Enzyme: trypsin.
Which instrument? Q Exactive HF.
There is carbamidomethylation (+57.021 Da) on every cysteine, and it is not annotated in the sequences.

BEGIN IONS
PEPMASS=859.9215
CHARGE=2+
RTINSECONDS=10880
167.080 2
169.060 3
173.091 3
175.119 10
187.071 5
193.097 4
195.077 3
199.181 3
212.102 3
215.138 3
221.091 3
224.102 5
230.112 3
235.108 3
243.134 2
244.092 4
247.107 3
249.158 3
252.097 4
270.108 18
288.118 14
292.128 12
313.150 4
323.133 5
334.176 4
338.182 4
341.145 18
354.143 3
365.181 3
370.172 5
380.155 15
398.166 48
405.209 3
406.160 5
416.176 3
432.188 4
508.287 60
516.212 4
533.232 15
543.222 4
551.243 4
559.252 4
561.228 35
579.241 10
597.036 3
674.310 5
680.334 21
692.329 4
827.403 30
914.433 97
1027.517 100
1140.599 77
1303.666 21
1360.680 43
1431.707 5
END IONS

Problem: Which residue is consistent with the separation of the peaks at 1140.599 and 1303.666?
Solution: The observed gap, 163.067, agrees with the residue mass of tyrosine (Y), 163.063.

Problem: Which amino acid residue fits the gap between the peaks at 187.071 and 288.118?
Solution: The spacing of 101.047 matches threonine (T), whose residue mass is 101.048.

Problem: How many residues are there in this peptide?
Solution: A total of 16 residues.

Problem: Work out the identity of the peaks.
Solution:
* 169.060 = b2-H2O+
* 173.091 = TA internal
* 175.119 = y1+
* 187.071 = b2+
* 193.097 = GY-CO internal
* 212.102 = GTA-H2O internal
* 221.091 = GY internal
* 230.112 = GTA internal
* 235.108 = SF internal
* 244.092 = GDA internal
* 270.108 = b3-H2O+
* 288.118 = b3+
* 292.128 = AGY internal
* 334.176 = GYI internal
* 338.182 = y2+
* 341.145 = b4-H2O+
* 398.166 = b5-H2O+
* 405.209 = AGYI internal
* 416.176 = b5+
* 551.243 = a6+
* 561.228 = b6-H2O+
* 579.241 = b6+
* 674.310 = b7-H2O+
* 692.329 = b7+
* 1027.517 = y9+
* 1140.599 = y10+
* 1303.666 = y11+
* 1360.680 = y12+

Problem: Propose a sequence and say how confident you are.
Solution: EGTAGYIVSFGDALYR (high)

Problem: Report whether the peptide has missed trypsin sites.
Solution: Missed cleavages: none.